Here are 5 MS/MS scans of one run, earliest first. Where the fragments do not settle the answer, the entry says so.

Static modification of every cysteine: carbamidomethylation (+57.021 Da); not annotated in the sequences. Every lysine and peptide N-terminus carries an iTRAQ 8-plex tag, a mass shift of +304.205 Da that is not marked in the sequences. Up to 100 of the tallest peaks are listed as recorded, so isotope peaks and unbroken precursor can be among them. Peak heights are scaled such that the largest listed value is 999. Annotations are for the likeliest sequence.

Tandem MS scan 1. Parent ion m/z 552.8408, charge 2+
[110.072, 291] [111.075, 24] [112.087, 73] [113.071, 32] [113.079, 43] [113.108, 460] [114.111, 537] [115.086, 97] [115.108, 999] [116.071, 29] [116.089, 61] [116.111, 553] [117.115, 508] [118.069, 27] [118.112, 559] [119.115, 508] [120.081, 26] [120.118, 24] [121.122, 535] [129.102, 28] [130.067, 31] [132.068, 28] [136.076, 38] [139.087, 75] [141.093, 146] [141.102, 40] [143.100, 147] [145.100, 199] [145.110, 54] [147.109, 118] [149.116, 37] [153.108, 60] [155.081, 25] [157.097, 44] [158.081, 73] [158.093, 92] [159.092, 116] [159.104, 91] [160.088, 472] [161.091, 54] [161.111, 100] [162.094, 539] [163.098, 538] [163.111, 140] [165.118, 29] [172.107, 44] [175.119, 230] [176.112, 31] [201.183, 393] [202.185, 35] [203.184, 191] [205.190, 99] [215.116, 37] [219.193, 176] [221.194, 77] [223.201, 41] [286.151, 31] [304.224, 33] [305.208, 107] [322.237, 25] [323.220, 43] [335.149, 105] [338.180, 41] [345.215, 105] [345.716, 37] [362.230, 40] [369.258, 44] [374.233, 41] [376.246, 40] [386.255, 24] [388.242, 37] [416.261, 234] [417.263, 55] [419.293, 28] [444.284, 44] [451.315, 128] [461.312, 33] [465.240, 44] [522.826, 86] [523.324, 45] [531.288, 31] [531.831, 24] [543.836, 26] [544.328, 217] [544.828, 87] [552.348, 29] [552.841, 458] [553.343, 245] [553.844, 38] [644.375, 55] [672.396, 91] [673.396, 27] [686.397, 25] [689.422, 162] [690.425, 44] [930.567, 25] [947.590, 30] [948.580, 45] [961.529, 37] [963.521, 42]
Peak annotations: y1 +R 175.119; y4 +LAG 416.261; y5 +D 531.288; y6 +L 644.375; b1 +R 461.312; b3 +LD 689.422; b6 +LAG 930.567; y1-NH3 158.093; y2-NH3 215.116; y3-NH3 286.151; b3-NH3 672.396; p-H2O²⁺ 543.836; p-NH3²⁺ 544.328; p²⁺ 552.841; imm R-NH3 112.087; reporter ion 113.108; reporter ion 114.111; reporter ion 115.108; reporter ion 116.111; reporter ion 117.115; reporter ion 118.112; reporter ion 119.115; reporter ion 120.118; reporter ion 121.122; y4 isotope 417.263; p-NH3²⁺ isotope 544.828; p²⁺ isotope 553.343; p²⁺ 2nd isotope 553.844; b3-NH3 isotope 673.396; b3 isotope 690.425
Interpretation: RLDLAGR
Estimated confidence: 0.50
Could also be: RLDIAGR, 0.25; RIDIAGR, 0.25

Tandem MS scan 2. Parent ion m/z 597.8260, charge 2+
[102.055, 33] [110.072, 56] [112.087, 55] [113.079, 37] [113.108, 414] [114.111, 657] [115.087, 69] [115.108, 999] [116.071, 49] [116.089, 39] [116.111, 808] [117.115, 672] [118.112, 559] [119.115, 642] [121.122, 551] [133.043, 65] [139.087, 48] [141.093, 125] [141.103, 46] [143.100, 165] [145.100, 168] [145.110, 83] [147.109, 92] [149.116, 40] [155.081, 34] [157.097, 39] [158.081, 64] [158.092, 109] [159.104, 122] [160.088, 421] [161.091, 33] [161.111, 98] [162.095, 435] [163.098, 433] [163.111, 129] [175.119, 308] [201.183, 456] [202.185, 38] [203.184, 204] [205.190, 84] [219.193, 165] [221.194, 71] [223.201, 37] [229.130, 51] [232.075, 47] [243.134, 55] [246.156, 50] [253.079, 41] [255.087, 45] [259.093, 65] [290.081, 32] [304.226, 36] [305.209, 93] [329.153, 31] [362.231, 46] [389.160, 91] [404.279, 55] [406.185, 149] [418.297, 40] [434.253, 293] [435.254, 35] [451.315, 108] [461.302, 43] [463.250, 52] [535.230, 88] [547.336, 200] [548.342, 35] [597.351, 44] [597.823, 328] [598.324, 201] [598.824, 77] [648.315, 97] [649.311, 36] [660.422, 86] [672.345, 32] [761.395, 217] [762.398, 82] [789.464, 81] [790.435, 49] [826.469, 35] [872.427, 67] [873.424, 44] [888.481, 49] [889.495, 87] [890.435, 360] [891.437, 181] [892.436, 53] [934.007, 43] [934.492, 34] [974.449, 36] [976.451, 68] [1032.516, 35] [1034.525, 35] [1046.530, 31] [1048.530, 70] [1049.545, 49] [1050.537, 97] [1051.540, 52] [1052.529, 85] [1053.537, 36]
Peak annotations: y1 +R 175.119; y2 +A 246.156; y3 +C 406.185; y4 +E 535.230; y5 +I 648.315; y6 +L 761.395; b1 +E 434.253; b2 +L 547.336; b3 +I 660.422; b4 +E 789.464; y1-NH3 158.092; y2-NH3 229.130; y3-NH3 389.160; p²⁺ 597.823; imm E 102.055; imm R-NH3 112.087; imm C(cam) 133.043; cleaved tag 305.209; reporter ion 113.108; reporter ion 114.111; reporter ion 115.108; reporter ion 116.111; reporter ion 117.115; reporter ion 118.112; reporter ion 119.115; reporter ion 121.122; b1 isotope 435.254; b2 isotope 548.342; p²⁺ isotope 598.324; p²⁺ 2nd isotope 598.824; y6 isotope 762.398
Interpretation: ELIECAR
Estimated confidence: 0.98
Mass error: -0.6 ppm
Intensity explained: 56%
Backbone bonds with an ion: 6 of 6
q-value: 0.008

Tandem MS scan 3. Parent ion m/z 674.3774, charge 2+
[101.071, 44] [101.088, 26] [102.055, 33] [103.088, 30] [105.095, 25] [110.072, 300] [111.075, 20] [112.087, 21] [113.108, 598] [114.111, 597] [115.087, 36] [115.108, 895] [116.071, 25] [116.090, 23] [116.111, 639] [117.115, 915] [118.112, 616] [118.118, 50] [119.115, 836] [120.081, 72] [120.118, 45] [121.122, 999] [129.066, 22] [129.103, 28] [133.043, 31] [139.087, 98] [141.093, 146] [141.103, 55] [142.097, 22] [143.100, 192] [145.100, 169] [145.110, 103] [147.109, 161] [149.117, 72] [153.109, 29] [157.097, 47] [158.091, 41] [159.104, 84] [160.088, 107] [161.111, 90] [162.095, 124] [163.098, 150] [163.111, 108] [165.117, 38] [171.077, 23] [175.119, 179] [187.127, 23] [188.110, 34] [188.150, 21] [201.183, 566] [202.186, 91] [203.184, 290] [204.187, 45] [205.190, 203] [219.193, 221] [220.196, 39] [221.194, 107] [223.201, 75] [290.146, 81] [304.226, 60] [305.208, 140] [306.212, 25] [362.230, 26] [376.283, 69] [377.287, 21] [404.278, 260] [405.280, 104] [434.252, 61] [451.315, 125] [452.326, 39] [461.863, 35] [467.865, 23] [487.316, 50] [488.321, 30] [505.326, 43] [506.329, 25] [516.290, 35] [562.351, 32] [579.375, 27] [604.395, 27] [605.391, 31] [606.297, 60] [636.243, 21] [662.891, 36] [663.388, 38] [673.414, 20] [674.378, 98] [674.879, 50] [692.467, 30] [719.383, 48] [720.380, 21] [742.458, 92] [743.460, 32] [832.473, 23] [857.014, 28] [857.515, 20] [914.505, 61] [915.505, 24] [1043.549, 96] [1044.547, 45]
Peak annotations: y1 +R 175.119; y5 516.290; y7 +LI 742.458; y9 +GD 914.505; b1 +E 434.252; b3 +GD 606.297; b4 +L 719.383; b5 +I 832.473; y1-NH3 158.091; p²⁺ 674.378; imm Q 101.071; imm E 102.055; imm R-NH3 112.087; reporter ion 113.108; reporter ion 114.111; reporter ion 115.108; reporter ion 116.111; reporter ion 117.115; reporter ion 118.112; reporter ion 118.118; reporter ion 119.115; reporter ion 120.118; reporter ion 121.122; p²⁺ isotope 674.879; b4 isotope 720.380; y7 isotope 743.460; y9 isotope 915.505
Interpretation: EGDLIAAQAR
Estimated confidence: 0.90
Mass error: -4.3 ppm
Intensity explained: 55%
Backbone bonds with an ion: 5 of 9
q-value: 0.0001
Species: Homo sapiens

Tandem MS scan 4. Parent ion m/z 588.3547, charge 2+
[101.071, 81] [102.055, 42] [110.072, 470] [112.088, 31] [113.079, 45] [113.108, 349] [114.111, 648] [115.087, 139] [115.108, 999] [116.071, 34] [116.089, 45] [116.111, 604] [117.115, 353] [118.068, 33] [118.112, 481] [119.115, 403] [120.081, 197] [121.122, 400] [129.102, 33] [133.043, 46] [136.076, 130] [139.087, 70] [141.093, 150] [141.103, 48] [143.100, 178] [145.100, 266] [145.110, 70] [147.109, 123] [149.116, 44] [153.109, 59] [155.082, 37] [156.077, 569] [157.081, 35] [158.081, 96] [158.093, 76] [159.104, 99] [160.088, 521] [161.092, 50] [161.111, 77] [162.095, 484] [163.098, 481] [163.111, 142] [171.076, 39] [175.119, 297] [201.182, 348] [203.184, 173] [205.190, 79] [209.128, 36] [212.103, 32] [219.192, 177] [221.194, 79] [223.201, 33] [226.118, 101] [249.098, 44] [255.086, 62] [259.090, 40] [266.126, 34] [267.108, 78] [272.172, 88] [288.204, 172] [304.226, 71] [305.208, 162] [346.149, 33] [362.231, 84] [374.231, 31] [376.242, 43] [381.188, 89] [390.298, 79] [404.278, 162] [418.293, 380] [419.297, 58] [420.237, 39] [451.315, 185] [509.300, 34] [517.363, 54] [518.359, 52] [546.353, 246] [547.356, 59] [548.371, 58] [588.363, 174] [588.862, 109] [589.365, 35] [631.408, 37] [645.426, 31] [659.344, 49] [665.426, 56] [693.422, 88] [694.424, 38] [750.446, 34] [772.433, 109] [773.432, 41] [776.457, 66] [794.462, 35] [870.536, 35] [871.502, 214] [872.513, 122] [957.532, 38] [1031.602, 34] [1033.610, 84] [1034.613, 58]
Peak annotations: y1 +R 175.119; y2 +L 288.204; y5 +NQE 659.344; y6 +L 772.433; b1 +V 404.278; b2 +L 517.363; b3 +N 631.408; y1-NH3 158.093; imm Q 101.071; imm E 102.055; imm R-NH3 112.088; reporter ion 113.108; reporter ion 114.111; reporter ion 115.108; reporter ion 116.111; reporter ion 117.115; reporter ion 118.112; reporter ion 119.115; reporter ion 121.122; y6 isotope 773.432
Interpretation: VLNQELR
Estimated confidence: 0.90
Mass error: -2.4 ppm
Intensity explained: 37%
Backbone bonds with an ion: 5 of 6
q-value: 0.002
Species: Homo sapiens

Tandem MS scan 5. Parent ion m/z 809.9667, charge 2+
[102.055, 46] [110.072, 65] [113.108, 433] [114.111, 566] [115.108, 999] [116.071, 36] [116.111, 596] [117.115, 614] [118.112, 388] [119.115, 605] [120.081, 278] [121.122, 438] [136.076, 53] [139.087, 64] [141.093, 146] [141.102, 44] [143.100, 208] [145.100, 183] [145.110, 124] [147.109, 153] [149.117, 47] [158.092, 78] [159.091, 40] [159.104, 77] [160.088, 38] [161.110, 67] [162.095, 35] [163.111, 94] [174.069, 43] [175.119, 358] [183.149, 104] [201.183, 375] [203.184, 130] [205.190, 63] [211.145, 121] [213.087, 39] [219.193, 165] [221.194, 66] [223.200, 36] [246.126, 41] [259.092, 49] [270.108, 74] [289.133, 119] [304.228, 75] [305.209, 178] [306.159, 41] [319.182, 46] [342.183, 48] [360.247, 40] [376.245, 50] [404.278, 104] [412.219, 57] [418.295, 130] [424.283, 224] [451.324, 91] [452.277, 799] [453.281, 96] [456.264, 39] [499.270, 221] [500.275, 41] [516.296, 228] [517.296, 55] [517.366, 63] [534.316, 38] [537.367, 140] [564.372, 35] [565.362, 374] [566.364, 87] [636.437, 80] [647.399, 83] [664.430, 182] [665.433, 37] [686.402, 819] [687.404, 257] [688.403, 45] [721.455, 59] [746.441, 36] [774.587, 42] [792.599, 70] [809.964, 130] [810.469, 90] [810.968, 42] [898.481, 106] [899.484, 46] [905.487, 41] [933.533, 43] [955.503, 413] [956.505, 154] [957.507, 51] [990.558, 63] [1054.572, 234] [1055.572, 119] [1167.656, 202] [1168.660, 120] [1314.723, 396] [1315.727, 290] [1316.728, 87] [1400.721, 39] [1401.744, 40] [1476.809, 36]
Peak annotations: y1 +R 175.119; y2 +M 306.159; y4 +PI 516.296; y6 +GI 686.402; y8 +PD 898.481; y9 +G 955.503; y10 +V 1054.572; y11 +L 1167.656; b1 +F 452.277; b2 +L 565.362; b3 +V 664.430; b4 +G 721.455; b6 +PD 933.533; b7 +G 990.558; y1-NH3 158.092; y2-NH3 289.133; y4-NH3 499.270; a1 424.283; a2 537.367; a3 636.437; p²⁺ 809.964; int IP-CO 183.149; int IP 211.145; int PD 213.087; int GPD 270.108; int PIM 342.183; reporter ion 113.108; reporter ion 114.111; reporter ion 115.108; reporter ion 116.111; reporter ion 117.115; reporter ion 118.112; reporter ion 119.115; reporter ion 121.122; b1 isotope 453.281; y4-NH3 isotope 500.275; y4 isotope 517.296; b2 isotope 566.364; b3 isotope 665.433; y6 isotope 687.404; y6 2nd isotope 688.403; p²⁺ isotope 810.469; p²⁺ 2nd isotope 810.968; y8 isotope 899.484; y9 isotope 956.505; y9 2nd isotope 957.507; y10 isotope 1055.572; y11 isotope 1168.660
Interpretation: FLVGPDGIPIMR
Estimated confidence: 0.99
Mass error: -1.9 ppm
Intensity explained: 70%
Backbone bonds with an ion: 9 of 11
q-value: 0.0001
Species: Homo sapiens

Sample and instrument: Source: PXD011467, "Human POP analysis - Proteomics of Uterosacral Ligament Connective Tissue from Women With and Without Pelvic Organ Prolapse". The sample was obtained from Homo sapiens. The study looks for proteins that differ in uterosacral ligament connective tissue between women with pelvic organ prolapse and control women. Tissue from four prolapse patients and four controls was labelled with iTRAQ, and the labelled samples were pooled and analysed together; candidates were checked by western blot. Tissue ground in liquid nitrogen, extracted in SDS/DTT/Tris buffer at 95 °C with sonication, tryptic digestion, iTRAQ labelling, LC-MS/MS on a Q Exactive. Sample conditions: material: uterosacral ligament connective tissue. Proteolysis: trypsin. Run on Q Exactive.